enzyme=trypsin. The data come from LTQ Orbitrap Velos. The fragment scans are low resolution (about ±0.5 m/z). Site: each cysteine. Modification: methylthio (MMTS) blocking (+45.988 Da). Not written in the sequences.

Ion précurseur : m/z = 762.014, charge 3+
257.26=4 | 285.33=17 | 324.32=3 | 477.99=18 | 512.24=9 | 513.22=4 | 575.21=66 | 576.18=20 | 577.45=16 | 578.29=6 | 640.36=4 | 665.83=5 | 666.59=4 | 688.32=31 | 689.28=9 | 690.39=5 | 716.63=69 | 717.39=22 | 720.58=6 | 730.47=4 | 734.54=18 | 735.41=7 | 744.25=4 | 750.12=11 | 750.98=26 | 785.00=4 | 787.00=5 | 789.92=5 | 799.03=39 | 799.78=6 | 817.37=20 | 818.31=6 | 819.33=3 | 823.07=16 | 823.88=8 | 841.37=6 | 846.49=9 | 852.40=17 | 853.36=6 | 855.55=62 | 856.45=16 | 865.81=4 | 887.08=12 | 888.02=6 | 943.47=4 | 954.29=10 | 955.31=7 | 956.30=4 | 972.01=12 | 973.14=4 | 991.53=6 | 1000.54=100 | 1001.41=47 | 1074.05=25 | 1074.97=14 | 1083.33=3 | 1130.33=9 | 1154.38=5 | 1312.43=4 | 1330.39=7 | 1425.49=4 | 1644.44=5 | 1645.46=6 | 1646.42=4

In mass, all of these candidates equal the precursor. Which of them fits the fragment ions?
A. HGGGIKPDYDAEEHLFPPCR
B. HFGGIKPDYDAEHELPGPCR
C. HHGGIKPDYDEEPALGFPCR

B
b and y ions matched to peaks: 3 for A, 27 for B and 3 for C.

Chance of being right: 99%
Peak labels:
477.99 → y(8)²⁺ or y(4)
512.24 → b(5)
513.22 → b(5) iso1
575.21 → y(5)
576.18 → y(5) iso1
640.36 → b(6)
665.83 → b(12)²⁺
688.32 → y(6)
689.28 → y(6) iso1
716.63 → y(12)²⁺ or y(19)³⁺
734.54 → b(13)²⁺
789.92 → b(14)-H2O²⁺
799.03 → b(14)²⁺
817.37 → y(7)
818.31 → y(7) iso1
823.07 → y(14)²⁺
846.49 → b(15)-H2O²⁺
852.40 → b(8)
853.36 → b(8) iso1
855.55 → b(15)²⁺
887.08 → y(15)²⁺
943.47 → y(16)²⁺
954.29 → y(8)
955.31 → y(8) iso1
972.01 → y(17)²⁺ or b(18)-H2O²⁺
991.53 → y(18)-H2O²⁺
1000.54 → y(18)²⁺
1074.05 → y(19)²⁺
1083.33 → y(9)
1154.38 → y(10)